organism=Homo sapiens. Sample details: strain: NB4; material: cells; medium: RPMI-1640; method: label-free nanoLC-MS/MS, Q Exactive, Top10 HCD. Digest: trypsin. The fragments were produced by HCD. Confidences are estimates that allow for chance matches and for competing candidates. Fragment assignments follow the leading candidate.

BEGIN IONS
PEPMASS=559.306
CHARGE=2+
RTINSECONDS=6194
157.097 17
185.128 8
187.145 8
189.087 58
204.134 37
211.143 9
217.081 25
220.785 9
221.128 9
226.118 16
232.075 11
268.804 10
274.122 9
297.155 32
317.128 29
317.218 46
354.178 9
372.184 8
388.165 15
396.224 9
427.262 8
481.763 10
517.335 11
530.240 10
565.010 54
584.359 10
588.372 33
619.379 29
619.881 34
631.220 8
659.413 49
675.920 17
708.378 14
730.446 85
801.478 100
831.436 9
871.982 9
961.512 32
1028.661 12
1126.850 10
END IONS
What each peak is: b1 (157.097), y2 (204.134), int(C(+57.02)A) (232.075), b2 (317.128), y3 (317.218), b3 (388.165), y5 (517.335), b5 (530.240), y6 (588.372), y7 (659.413), y8 (730.446), y9 (801.478), y10 (961.512)
Proposed sequence: (+43.01)-LC(+57.02)AAAASILGK, 99%
Modified residues: carbamylation on the N-terminus and carbamidomethylation on C2
Chemical formula: C47H84N14O15S
Theoretical neutral mass: 1116.5961 Da
Cleavages seen: 8 of 10
Observed mass: 1116.597 Da
Residues the ladder does not order: S7-I8, G10-K11